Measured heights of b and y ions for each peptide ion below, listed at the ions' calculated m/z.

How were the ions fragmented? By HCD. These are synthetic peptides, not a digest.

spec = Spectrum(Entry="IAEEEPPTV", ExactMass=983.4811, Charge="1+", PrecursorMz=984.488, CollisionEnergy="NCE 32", mzs=[185.128, 219.134, 314.171, 316.187, 413.239, 443.214, 542.282, 572.256, 669.309, 766.362, 867.409], intensities=[2.4, 2.8, 6.5, 15.5, 100.0, 1.7, 0.5, 0.9, 1.2, 0.3, 0.3], assignment=["b2", "y2", "b3", "y3", "y4", "b4", "y5", "b5", "b6", "b7", "b8"])

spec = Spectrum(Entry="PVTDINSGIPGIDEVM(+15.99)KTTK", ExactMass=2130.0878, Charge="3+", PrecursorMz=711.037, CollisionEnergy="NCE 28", mzs=[147.113, 197.128, 248.160, 298.176, 349.208, 413.203, 426.728, 477.303, 484.242, 526.287, 540.784, 569.295, 617.821, 624.339, 640.330, 674.363, 702.874, 723.407, 727.362, 746.390, 784.384, 803.411, 852.450, 859.953, 897.468, 917.467, 967.477, 967.991, 1017.525, 1051.542, 1137.582, 1234.635], intensities=[4.4, 21.4, 2.7, 6.7, 1.9, 10.9, 2.1, 1.4, 3.0, 7.6, 2.3, 1.8, 100.0, 4.0, 4.7, 2.7, 5.1, 3.1, 2.5, 5.9, 15.4, 9.8, 9.2, 6.3, 14.2, 8.5, 11.3, 35.0, 6.5, 2.5, 3.8, 36.9], assignment=["y1", "b2", "y2", "b3", "y3", "b4", "y7++", "y4", "y8++", "b5", "y9++", "y10++", "y11++", "y5", "b6", "y12++", "y13++", "y6", "b7", "y14++", "b8", "y15++", "y7", "y16++", "b9", "y17++", "y8", "y18++", "y19++", "b11", "y10", "y11"])

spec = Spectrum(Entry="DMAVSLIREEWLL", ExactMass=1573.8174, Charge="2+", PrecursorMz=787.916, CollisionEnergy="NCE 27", mzs=[132.102, 245.186, 247.075, 318.112, 417.180, 431.265, 504.212, 572.787, 617.296, 665.827, 722.369, 730.380, 730.403, 845.452, 886.482, 958.536, 1015.524, 1071.620, 1144.567, 1158.652, 1257.720, 1328.757, 1330.646, 1443.730], intensities=[10.8, 49.6, 39.2, 100.0, 26.5, 5.7, 6.3, 14.2, 7.9, 22.0, 17.7, 4.1, 4.1, 23.2, 13.2, 28.4, 6.5, 14.8, 63.7, 67.9, 16.0, 7.0, 44.7, 3.1], assignment=["y1", "y2", "b2", "b3", "b4", "y3", "b5", "b10++", "b6", "b11++", "b12++", "b7", "y12++", "y6", "b8", "y7", "b9", "y8", "b10", "y9", "y10", "y11", "b11", "b12"])

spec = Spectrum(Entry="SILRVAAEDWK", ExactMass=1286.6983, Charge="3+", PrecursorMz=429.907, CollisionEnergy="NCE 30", mzs=[147.113, 201.123, 235.658, 324.653, 333.192, 420.751, 448.219, 470.309, 487.756, 544.298, 569.377, 577.262, 600.840, 648.299, 711.451, 719.336, 818.404, 840.494], intensities=[21.7, 12.7, 3.7, 0.5, 62.5, 0.8, 6.1, 6.6, 5.3, 100.0, 3.8, 3.9, 6.9, 8.5, 2.4, 3.6, 2.7, 2.4], assignment=["y1", "b2", "b4++", "y5++", "y2", "b8++", "y3", "b4", "y8++", "y9++", "b5", "y4", "y10++", "y5", "b7", "y6", "y7", "b8"])